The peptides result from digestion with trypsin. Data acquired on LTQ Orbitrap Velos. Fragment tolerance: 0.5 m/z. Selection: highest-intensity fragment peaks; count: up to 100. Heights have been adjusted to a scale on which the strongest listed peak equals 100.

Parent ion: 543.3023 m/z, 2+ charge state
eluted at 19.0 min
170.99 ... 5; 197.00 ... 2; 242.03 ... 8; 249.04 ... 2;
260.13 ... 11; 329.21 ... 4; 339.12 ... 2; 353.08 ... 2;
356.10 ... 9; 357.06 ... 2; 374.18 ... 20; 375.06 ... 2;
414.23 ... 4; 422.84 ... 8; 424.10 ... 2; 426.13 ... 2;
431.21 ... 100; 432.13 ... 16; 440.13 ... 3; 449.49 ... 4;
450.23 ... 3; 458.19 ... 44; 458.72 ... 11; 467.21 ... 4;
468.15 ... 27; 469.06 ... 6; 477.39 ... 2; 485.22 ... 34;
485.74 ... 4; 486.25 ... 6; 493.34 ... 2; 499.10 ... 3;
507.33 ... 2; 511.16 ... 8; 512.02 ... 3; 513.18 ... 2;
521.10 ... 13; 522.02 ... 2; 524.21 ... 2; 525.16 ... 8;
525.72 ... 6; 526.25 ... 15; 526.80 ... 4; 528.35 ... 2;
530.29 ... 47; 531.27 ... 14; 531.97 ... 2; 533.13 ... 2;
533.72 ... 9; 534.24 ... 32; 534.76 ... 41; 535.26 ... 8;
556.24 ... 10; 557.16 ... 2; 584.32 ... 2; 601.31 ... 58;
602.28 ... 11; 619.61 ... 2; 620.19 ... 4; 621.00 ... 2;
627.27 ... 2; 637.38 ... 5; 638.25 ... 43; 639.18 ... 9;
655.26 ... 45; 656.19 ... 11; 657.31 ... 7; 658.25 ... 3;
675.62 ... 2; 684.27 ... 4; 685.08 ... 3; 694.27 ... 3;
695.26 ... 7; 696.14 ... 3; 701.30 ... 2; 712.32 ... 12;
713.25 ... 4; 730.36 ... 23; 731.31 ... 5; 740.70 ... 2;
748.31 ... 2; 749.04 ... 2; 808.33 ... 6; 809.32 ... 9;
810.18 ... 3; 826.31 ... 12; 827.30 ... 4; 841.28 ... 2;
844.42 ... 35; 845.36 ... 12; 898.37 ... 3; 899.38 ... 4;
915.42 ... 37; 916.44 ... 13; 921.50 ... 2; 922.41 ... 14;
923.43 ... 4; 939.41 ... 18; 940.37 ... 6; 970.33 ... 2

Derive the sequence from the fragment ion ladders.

Given a precursor m/z of 543.3023 and a charge of 2+, the neutral mass equals 1084.590 Da.

The y-ion series, read from the C-terminus, with a start of 19.018 (water plus a proton):
y2 260.13: +241.11 = a gap, perhaps K/Q + L/I
y3 374.18: +114.05 = N
y4 431.21: +57.03 = G
y5 530.29: +99.08 = V
y6 601.31: +71.02 = A
y7 730.36: +129.05 = E
y8 844.42: +114.06 = N
y9 915.42: +71.00 = A
Remaining mass between the last y ion and MH+: 170.18 = a gap, perhaps A + V, or G + L/I

b-ion ladder, read starting at the N-terminus, from a single proton (1.007):
b2 170.99: +169.98 = a gap, perhaps A + V, or G + L/I
b3 242.03: +71.04 = A
b4 356.10: +114.07 = N
b5 485.22: +129.12 = E
b6 556.24: +71.02 = A
b7 655.26: +99.02 = V
b8 712.32: +57.06 = G
b9 826.31: +113.99 = N
b10 939.41: +113.10 = L/I
From the final b ion to the whole peptide (MH+ minus water): 128.18 = K/Q

From these steps alone: [169.98]ANEAVGNL(K/Q). Leu and Ile weigh the same, so both are written L.

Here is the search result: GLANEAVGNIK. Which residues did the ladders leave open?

169.98: GL, 170.106 by calculation
Whole peptide: calculated 1084.588 Da, measured 1084.590.

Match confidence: firm
Peaks accounted for: 431.21: y4, 601.31: y6, 530.29: y5, 655.26: b7, 458.19: y9 2+, 638.25: b7-NH3, 915.42: y9, 844.42: y8, 485.22: b5, 534.24: precursor-H2O 2+, 468.15: b5-NH3, 730.36: y7, 374.18: y3, 939.41: b10, 432.13: y4 isotope, 922.41: b10-NH3, 531.27: y5 isotope, 916.44: y9 isotope, 826.31: b9, 845.36: y8 isotope, 712.32: b8, 260.13: y2, 602.28: y6 isotope, 656.19: b7 isotope, 556.24: b6, 639.18: b7-NH3 isotope, 356.10: b4, 809.32: b9-NH3, 242.03: b3, 695.26: b8-NH3, 808.33: b9-H2O, 940.37: b10 isotope, 469.06: b5-NH3 isotope, 731.31: y7 isotope, 170.99: b2, 684.27: a8, 923.43: b10-NH3 isotope, 467.21: b5-H2O, 694.27: b8-H2O, 696.14: b8-NH3 isotope, 898.37: y9-NH3, 810.18: b9-NH3 isotope, 557.16: b6 isotope, 375.06: y3 isotope